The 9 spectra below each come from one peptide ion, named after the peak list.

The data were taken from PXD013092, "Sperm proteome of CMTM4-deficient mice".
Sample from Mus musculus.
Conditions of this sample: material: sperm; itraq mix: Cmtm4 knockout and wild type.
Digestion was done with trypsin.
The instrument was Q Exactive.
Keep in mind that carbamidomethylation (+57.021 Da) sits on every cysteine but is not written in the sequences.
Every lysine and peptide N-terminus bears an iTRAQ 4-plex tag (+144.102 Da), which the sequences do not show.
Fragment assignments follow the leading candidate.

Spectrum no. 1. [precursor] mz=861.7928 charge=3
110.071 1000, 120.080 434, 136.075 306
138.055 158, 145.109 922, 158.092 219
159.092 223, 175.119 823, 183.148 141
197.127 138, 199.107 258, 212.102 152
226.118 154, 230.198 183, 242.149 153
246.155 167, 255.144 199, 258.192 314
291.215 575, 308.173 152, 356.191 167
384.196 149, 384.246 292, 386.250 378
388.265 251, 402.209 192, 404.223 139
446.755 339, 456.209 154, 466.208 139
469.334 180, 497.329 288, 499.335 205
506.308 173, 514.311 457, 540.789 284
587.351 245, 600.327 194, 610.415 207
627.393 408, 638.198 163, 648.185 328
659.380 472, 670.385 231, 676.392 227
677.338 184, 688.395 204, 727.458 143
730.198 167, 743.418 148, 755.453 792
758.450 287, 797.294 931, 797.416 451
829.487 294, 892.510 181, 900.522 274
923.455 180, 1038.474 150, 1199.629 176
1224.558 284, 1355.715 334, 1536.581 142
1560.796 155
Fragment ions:
y1	175.119
y4	404.223
y7	659.380
y8	758.450
y9	829.487
y10	900.522
y14	1355.715
b1	258.192
b2	386.250
b3	514.311
b4	627.393
b5	755.453
b6	892.510
b6(2+)	446.755
b8(2+)	540.789
y1-NH3	158.092
a1	230.198
a5	727.458
int(PT)	199.107
int(QL)	242.149
int(PTEQ)	456.209
imm H	110.071
imm F	120.080
tag ion	145.109
Putative IDs:
  LQQLQHMGFPTEQAAVALAATGR with an M+1 precursor (0.98)
Bonds covered: 14 of 22 | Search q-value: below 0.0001 | Source protein: Rhomboid domain-containing protein 3 (Rhbdd3, Q8BP97) | Location: 328-350

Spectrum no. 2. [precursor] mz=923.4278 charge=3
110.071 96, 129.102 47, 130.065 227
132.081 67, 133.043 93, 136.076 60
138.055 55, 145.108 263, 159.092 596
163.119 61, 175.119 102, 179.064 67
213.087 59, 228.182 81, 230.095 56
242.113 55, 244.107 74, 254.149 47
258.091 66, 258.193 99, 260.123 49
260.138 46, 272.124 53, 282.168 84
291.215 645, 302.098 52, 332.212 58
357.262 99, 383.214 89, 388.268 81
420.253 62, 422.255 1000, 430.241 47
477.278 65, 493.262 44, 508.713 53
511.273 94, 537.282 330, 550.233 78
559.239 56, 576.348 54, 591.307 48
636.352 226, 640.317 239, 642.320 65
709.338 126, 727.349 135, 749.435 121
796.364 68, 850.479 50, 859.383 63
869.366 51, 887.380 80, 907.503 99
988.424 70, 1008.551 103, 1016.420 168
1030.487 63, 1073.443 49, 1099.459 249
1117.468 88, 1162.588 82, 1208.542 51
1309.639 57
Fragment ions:
y1	291.215
y2	422.255
y3	537.282
y4	636.352
y5	749.435
y6	850.479
y7	907.503
y8	1008.551
y11	1309.639
b1	282.168
b2	383.214
b3	511.273
b4	640.317
b5	727.349
b6	887.380
b7	1016.420
b7(2+)	508.713
b8	1117.468
b8(2+)	559.239
y3-H2O(2+)	260.138
b3-H2O	493.262
b5-H2O	709.338
b6-H2O	869.366
b8-H2O	1099.459
b8-H2O(2+)	550.233
a6	859.383
a7	988.424
int(TGT-H2O)	242.113
int(WG)	244.107
int(TGT)	260.123
int(GVN(deam))	272.124
int(N(deam)GE)	302.098
imm H	110.071
imm C(cam)	133.043
imm W	159.092
tag ion	145.108
Putative IDs:
  HTQESCETWGVN(deam)GETGTLVDMK (0.90)
Bonds covered: 17 of 21 | Source protein: T-complex protein 1 subunit gamma (Cct3, P80318) | Location: 470-491

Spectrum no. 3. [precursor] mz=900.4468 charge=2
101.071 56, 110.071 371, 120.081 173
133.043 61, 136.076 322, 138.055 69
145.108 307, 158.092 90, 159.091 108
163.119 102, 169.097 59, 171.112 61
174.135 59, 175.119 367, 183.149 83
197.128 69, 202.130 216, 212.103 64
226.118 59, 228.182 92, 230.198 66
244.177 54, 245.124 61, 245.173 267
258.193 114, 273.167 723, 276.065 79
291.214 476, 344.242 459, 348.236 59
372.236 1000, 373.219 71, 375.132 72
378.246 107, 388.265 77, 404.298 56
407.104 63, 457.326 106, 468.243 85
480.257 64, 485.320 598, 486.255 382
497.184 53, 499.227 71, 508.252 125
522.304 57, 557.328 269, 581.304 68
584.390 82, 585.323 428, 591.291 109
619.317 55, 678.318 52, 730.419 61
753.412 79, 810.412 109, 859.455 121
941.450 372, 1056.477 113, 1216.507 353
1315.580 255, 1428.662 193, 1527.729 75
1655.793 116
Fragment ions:
y1	175.119
y4	522.304
y7	810.412
y8	941.450
y9	1056.477
y10	1216.507
y11	1315.580
y12	1428.662
y13	1527.729
b1	202.130
b2	273.167
b3	372.236
b4	485.320
b5	584.390
y1-NH3	158.092
y2-NH3	245.124
y5-NH3	619.317
a1	174.135
a2	245.173
a3	344.242
a4	457.326
int(AV)	171.112
int(CD)	276.065
int(VCD)	375.132
int(CDM)	407.104
imm F	120.081
imm C(cam)	133.043
tag ion	145.108
Putative IDs:
  GAVLVCDMSSNFLSR (0.99)
Bonds covered: 10 of 14 | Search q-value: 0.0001 | Source protein: Phosphoserine aminotransferase (Psat1, Q99K85) | Location: 170-184

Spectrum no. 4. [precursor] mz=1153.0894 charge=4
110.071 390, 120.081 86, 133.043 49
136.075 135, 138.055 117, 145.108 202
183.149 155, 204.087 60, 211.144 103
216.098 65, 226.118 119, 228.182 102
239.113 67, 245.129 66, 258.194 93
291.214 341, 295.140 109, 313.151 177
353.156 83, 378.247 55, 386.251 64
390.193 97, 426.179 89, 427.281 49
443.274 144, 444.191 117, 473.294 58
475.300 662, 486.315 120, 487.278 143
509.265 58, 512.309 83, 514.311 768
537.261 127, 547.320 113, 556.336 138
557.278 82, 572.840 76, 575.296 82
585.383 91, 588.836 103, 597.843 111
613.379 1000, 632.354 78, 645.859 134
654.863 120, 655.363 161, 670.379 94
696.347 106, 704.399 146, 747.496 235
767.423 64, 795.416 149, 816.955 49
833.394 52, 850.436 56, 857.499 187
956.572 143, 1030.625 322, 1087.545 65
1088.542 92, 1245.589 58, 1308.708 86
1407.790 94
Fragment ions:
y1	291.214
y2	378.247
y3	475.300
y4	747.496
y6	1030.625
y7(2+)	572.840
y36(4+)	1088.542
b1	258.194
b2	386.251
b3	443.274
b4	514.311
b5	613.379
b7	857.499
b8	956.572
b9(2+)	547.320
b10(2+)	597.843
b11	1308.708
b11(2+)	654.863
b12	1407.790
b12(2+)	704.399
b14(2+)	816.955
b10-H2O(2+)	588.836
b11-H2O(2+)	645.859
a4	486.315
a5	585.383
int(PL-CO)	183.149
int(PL)	211.144
int(TN)	216.098
int(PQ)	226.118
int(HT)	239.113
int(PF)	245.129
int(PQS-H2O)	295.140
int(PQS)	313.151
int(HTN)	353.156
int(PQSM)	444.191
int(PWK)	556.336
int(PQSML)	557.278
int(NPWK)	670.379
int(PFVHTN)	696.347
imm H	110.071
imm F	120.081
imm C(cam)	133.043
imm Y	136.075
tag ion	145.108
b11(2+) M+1	655.363
Putative IDs:
  LQGAVPFVHTNVPQSMLSYDCSNPLFGQTMNPWKPSK with an M+1 precursor (0.95)
Bonds covered: 18 of 36 | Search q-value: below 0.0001 | Source protein: Fatty-acid amide hydrolase 1 (Faah, O08914) | Location: 176-212

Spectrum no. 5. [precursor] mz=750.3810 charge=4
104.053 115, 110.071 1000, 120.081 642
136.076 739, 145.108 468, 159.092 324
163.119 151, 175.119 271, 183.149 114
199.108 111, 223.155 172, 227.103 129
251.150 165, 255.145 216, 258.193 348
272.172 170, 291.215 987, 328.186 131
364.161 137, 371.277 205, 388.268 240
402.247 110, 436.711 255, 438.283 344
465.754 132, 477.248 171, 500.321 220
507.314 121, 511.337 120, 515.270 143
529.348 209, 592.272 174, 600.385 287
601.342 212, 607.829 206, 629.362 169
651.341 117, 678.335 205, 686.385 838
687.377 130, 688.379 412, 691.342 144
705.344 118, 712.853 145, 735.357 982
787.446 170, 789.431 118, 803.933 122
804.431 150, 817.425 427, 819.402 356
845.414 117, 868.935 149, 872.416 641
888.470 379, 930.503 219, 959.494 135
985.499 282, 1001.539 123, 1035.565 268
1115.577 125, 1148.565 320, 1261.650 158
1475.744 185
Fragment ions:
y1	175.119
y2	272.172
y4	515.270
y5	678.335
y6	735.357
y7	872.416
y7(2+)	436.711
y8	985.499
y9	1148.565
y10	1261.650
y12	1475.744
b1	258.193
b2	371.277
b3	500.321
b4	629.362
b5	686.385
b6	817.425
b7	888.470
b8	959.494
b12(2+)	705.344
b14(2+)	819.402
b15(2+)	868.935
y2-NH3	255.145
a6	789.431
int(PE-CO)	199.108
int(HI-CO)	223.155
int(PE)	227.103
int(HI)	251.150
int(IDV)	328.186
int(PEH)	364.161
int(PEHI)	477.248
int(PEHID)	592.272
int(PEHIDV)	691.342
imm M	104.053
imm H	110.071
imm Y	136.076
imm W	159.092
tag ion	145.108
Putative IDs:
  ILEEGMAASPEHIDVIYLHGYGWPR with an M+1 precursor (0.99)
Bonds covered: 20 of 24 | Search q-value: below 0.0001 | Source protein: Peroxisomal bifunctional enzyme (Ehhadh, Q9DBM2) | Location: 629-653

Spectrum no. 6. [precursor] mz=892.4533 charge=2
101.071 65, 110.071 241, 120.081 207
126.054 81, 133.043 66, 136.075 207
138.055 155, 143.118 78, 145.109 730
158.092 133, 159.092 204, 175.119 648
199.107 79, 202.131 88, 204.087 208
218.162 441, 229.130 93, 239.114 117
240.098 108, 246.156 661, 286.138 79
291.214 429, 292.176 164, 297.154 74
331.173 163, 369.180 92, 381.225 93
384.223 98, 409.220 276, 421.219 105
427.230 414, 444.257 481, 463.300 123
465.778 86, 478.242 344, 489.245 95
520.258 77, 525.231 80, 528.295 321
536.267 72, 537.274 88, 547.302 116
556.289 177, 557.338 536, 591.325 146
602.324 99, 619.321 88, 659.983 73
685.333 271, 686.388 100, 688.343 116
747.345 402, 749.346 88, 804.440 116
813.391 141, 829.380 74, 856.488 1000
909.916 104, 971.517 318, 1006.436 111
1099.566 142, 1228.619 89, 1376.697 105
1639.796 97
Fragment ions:
y1	175.119
y4	444.257
y5	557.338
y6	686.388
y8	856.488
y9	971.517
y10	1099.566
y11	1228.619
y12(2+)	688.343
b1	246.156
b2	409.220
b3	556.289
b4	685.333
b5	813.391
y1-NH3	158.092
y2-NH3	229.130
y4-NH3	427.230
a1	218.162
a2	381.225
a3	528.295
int(PT)	199.107
int(N(deam)GL)	286.138
imm Q	101.071
imm F	120.081
imm Y	136.075
tag ion	145.109
Putative IDs:
  TYFEQN(deam)GLELPTAR (0.99)
Bonds covered: 10 of 13 | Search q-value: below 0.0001 | Source protein: Coiled-coil domain-containing protein 39 (Ccdc39, Q9D5Y1) | Location: 857-870

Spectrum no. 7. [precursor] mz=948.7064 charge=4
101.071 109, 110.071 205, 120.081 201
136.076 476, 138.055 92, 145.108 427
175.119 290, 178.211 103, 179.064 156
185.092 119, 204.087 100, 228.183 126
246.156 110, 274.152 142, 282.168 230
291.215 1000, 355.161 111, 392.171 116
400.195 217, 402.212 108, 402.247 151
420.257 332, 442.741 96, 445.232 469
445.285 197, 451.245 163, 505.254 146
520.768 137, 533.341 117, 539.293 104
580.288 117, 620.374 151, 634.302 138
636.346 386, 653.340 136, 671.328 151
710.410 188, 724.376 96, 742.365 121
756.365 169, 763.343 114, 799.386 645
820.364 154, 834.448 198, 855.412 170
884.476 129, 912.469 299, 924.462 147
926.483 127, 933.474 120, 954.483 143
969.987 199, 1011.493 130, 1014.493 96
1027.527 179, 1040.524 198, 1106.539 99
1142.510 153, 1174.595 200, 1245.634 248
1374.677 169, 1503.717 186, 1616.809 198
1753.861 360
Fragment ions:
y1	291.215
y2	420.257
y3	533.341
y4	620.374
y7	924.462
y8	1011.493
y16(2+)	969.987
y19(2+)	1106.539
b1	282.168
b2	445.232
b4	671.328
b5	742.365
b6	799.386
b6(2+)	400.195
b7	912.469
b8	1040.524
b8(2+)	520.768
y2-H2O	402.247
a7	884.476
int(PEAG)	355.161
imm Q	101.071
imm H	110.071
imm F	120.081
imm Y	136.076
tag ion	145.108
Putative IDs:
  HYPEAGIQYSSTTTGDGRPLDIEFSGSCSLEK with an M+1 precursor (0.90)
Bonds covered: 15 of 31 | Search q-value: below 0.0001 | Source protein: NADH dehydrogenase [ubiquinone] 1 alpha subcomplex subunit 10, mitochondrial (Ndufa10, Q99LC3) | Location: 85-116

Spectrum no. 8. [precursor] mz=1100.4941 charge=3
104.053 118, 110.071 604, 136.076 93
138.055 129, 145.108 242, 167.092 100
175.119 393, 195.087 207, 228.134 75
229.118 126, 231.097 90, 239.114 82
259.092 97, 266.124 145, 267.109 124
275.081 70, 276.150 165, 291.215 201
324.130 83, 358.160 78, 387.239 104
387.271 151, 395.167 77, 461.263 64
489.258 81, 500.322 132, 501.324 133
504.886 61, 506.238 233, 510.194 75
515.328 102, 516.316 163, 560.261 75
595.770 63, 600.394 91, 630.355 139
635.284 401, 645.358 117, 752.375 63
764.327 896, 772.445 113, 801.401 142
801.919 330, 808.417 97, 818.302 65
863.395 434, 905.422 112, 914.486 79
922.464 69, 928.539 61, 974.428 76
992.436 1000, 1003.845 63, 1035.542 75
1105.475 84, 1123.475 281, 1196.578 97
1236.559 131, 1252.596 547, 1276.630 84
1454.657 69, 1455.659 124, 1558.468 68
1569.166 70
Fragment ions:
y1	175.119
y3	387.271
y4	516.316
y5	645.358
y6	808.417
y7	922.464
y8	1035.542
y10	1252.596
y12	1454.657
b1	276.150
b3	506.238
b4	635.284
b5	764.327
b6	863.395
b7	992.436
b8	1123.475
b9	1236.559
b7-H2O	974.428
b8-H2O	1105.475
int(GH-CO)	167.092
int(GH)	195.087
int(IN)	228.134
int(EV)	229.118
int(TE)	231.097
int(HE-CO)	239.114
int(EE)	259.092
int(AGH)	266.124
int(HE)	267.109
int(GHE)	324.130
int(EEV)	358.160
int(AGHE)	395.167
imm M	104.053
imm H	110.071
imm Y	136.076
tag ion	145.108
y12 M+1	1455.659
Putative IDs:
  MTEEEVEMLVAGHEDSN(deam)GCINYEELVR with an M+1 precursor (0.90)
Bonds covered: 17 of 26

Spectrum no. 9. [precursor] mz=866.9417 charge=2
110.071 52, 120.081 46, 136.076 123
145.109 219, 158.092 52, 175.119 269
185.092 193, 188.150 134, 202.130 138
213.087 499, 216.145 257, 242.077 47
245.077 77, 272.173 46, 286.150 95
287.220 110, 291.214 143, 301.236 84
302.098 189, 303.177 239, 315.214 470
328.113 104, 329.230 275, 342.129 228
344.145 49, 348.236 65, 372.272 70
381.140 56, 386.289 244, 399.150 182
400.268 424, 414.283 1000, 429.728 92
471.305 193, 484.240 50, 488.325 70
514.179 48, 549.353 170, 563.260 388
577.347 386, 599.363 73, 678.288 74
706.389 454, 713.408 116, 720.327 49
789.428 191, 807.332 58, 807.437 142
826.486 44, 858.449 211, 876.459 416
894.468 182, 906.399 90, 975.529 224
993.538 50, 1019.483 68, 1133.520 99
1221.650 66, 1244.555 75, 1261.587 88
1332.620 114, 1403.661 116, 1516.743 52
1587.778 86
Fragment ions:
y1	175.119
y2	303.177
y4	563.260
y5	678.288
y6	807.332
y7	906.399
y8	1019.483
y9	1133.520
y10	1261.587
y11	1332.620
y12	1403.661
y13	1516.743
b1	216.145
b2	329.230
b3	400.268
b4	471.305
b5	599.363
b6	713.408
b7	826.486
y1-NH3	158.092
y2-NH3	286.150
y10-NH3	1244.555
a1	188.150
a2	301.236
a3	372.272
int(VED)	344.145
tag ion	145.109
Putative IDs:
  ALAAQNIVEDMEQR with an M+1 precursor (0.99)
Bonds covered: 12 of 13 | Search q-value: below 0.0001 | Source protein: UDP-N-acetylhexosamine pyrophosphorylase (Uap1, Q91YN5) | Location: 229-242